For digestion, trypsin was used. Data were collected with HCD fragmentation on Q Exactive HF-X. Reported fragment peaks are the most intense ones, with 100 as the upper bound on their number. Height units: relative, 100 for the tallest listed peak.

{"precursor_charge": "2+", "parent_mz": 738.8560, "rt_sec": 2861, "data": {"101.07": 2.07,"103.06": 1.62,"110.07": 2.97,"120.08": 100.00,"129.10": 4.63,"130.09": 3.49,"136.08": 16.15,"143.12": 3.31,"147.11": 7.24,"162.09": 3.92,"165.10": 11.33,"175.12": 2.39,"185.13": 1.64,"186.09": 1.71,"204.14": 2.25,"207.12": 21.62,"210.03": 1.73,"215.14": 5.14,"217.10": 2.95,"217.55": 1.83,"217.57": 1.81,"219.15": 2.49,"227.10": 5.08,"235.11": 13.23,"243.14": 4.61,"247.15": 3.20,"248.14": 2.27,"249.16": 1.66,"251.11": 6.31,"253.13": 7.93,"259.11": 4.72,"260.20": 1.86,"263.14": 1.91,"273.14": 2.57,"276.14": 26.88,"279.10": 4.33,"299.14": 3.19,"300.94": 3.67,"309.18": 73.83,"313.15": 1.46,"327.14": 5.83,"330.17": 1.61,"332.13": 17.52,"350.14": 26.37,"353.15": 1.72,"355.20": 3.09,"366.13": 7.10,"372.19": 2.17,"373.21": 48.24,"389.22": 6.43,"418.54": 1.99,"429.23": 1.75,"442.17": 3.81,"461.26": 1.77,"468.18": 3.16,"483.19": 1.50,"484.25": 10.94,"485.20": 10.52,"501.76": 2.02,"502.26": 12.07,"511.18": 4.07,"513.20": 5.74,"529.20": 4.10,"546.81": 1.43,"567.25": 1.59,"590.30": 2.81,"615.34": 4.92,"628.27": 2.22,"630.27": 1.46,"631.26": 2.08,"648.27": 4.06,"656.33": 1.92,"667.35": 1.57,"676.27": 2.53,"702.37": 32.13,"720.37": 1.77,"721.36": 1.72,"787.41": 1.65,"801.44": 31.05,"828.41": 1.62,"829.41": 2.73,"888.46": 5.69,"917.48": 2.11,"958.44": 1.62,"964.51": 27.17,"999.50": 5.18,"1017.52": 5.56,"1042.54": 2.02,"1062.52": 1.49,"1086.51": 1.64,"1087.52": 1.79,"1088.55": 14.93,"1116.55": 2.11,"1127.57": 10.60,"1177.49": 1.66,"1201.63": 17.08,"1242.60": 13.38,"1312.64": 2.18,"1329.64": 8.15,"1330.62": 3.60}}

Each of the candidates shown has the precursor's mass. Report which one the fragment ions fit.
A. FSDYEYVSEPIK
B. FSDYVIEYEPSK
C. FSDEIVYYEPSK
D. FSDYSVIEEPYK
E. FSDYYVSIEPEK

FSDYYVSIEPEK, labeled E. Matched b and y fragment ions: 9 for A, 8 for B, 6 for C, 8 for D and 14 for E.

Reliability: near certain
Annotation: immonium F = 120.08; y1-H2O = 129.10; y1-NH3 = 130.09; immonium Y = 136.08; y1 = 147.11; a2 = 207.12; int IE-CO = 215.14; b2-H2O = 217.10; int EP = 227.10; b2 = 235.11; int IE = 243.14; int DY-CO = 251.11; int YV = 263.14; int DY = 279.10; int YY-CO = 299.14; int YY = 327.14; b3-H2O = 332.13; b3 = 350.14; y3-H2O = 355.20; int SDY = 366.13; y3 = 373.21; int DYY = 442.17; y4-H2O = 484.25; y4 = 502.26; b4 = 513.20; int SDYY = 529.20; y5 = 615.34; a5 = 648.27; b5 = 676.27; y6 = 702.37; y7 = 801.44; y8 = 964.51; y9 = 1127.57; y10 = 1242.60; y11 = 1329.64